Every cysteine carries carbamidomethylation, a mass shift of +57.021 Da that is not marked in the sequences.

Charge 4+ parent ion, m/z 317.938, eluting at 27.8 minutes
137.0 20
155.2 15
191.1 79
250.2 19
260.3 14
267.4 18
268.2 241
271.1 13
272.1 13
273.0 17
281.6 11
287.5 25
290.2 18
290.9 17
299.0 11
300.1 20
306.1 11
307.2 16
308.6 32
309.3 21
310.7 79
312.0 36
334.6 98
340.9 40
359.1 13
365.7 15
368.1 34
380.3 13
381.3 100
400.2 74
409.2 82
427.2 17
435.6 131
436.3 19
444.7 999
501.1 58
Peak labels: y2+ +IK(+8) = 268.2 | y3+ +L = 381.3 | y3++ = 191.1 | b8++ = 409.2 | b9++ +A = 444.7 | b10+++ +L = 334.6 | b8-H2O++ = 400.2 | b9-H2O++ = 435.6
Top hit: GNK(+8)DHVASALIK(+8) - confident, 99%
Mods: a heavy SILAC label on K3 and a heavy SILAC label on K12
Chemical formula: C42[13C]12H93N13[15N]4O17
Backbone bonds with an ion: 3 of 11
Source protein: 5-methyltetrahydropteroyltriglutamate--homocysteine methyltransferase (metE, A6QE38)
Residues: 101-112
Observed mass: 1267.723 Da

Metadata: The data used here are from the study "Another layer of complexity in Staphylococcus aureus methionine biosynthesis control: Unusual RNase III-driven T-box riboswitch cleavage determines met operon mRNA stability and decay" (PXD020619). Organism of origin: Staphylococcus aureus subsp. aureus str. Newman. The digesting enzyme was trypsin. Which fragmentation method? CID. Expect fragment mass errors of up to 0.5 m/z.